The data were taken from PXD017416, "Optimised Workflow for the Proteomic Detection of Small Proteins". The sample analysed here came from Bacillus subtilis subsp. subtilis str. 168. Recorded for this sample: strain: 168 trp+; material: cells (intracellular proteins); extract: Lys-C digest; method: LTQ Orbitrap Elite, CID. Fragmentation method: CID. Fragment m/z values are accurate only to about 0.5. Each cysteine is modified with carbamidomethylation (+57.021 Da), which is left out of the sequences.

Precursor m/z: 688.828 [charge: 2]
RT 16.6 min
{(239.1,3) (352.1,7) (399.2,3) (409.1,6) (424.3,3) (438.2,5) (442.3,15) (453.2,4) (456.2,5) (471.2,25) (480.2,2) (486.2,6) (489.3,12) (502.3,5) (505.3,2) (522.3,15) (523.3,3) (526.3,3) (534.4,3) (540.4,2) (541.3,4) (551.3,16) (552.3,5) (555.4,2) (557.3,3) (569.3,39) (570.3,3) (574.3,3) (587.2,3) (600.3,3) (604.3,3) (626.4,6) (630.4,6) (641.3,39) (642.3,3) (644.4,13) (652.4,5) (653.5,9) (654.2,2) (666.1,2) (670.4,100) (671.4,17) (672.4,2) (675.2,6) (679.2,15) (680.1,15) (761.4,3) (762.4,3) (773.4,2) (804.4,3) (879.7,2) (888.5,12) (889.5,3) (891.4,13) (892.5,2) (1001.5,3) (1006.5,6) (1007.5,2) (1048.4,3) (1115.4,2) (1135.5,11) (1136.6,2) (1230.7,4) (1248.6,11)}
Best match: KLEDSEADLNDK (confidence 0.99)
PTMs: none
Formula: C56H93N15O25
Calculated mass: 1375.6467 Da
Bond coverage: 9 of 11
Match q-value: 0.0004
Protein match: Peptidoglycan DL-endopeptidase CwlO (cwlO, P40767)
Protein's organism: Bacillus subtilis
Termini: one end was not made by the enzyme
Order not shown by the fragments: E6-A7, D11-K12
Peak identities: y4-H2O = 471.2, b4 = 486.2, y4 = 489.3, b5-H2O = 555.4, y5-NH3 = 587.2, y5 = 604.3, b7 = 773.4, y7 = 804.4, b8 = 888.5, b8 M+1 = 889.5, y8 = 891.4, y8 M+1 = 892.5, b9 = 1001.5, y9 = 1006.5, y9 M+1 = 1007.5, b10 = 1115.4, y10 = 1135.5, y10 M+1 = 1136.6, y11 = 1248.6